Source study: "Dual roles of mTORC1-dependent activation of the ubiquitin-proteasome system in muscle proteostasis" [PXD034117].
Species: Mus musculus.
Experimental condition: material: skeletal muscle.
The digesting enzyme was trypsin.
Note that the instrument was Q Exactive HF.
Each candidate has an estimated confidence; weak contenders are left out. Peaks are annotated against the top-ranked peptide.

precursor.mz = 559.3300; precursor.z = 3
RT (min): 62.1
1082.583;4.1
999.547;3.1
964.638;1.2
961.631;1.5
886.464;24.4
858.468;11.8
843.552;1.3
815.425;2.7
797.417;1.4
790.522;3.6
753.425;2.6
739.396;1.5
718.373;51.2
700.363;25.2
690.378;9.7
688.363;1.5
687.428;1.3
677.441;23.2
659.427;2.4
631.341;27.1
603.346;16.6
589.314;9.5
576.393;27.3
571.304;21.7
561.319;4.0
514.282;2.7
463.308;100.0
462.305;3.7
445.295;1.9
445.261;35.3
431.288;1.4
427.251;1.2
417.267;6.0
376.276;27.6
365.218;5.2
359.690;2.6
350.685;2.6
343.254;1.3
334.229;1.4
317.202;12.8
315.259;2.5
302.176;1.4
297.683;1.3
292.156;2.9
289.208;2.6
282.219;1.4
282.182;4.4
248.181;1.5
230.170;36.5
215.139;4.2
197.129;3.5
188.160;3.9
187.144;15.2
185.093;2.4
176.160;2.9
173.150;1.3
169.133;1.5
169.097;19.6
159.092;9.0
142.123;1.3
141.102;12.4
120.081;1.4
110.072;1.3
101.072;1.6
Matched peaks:
y1	376.276
y2	463.308
y3	576.393
y4	677.441
y5	790.522
y6++	431.288
b1	317.202
b2	445.261
b3	631.341
b4	718.373
b5	815.425
b6	886.464
b7	999.547
y2-H2O	445.295
y4-H2O	659.427
y6-H2O	843.552
b2-H2O	427.251
b4-H2O	700.363
b5-H2O	797.417
b8-H2O	1082.583
a1	289.208
a2	417.267
a3	603.346
a4	690.378
a6	858.468
int PA-CO	141.102
int PA	169.097
int SP	185.093
int LT-CO	187.144
int LT-H2O	197.129
int LT	215.139
int PAL	282.182
imm(Q)	101.072
imm(W)	159.092
tag ion	230.170
Candidates, best first:
1. [TMT6plex]-SQWSPALTISK[TMT6plex]	0.90
Calculated mass: 1674.9711 Da
Precursor mass error: -1.7 ppm
Intensity explained: 86%
Backbone bonds with an ion: 10 of 10
Precursor neutral mass: 1674.968 Da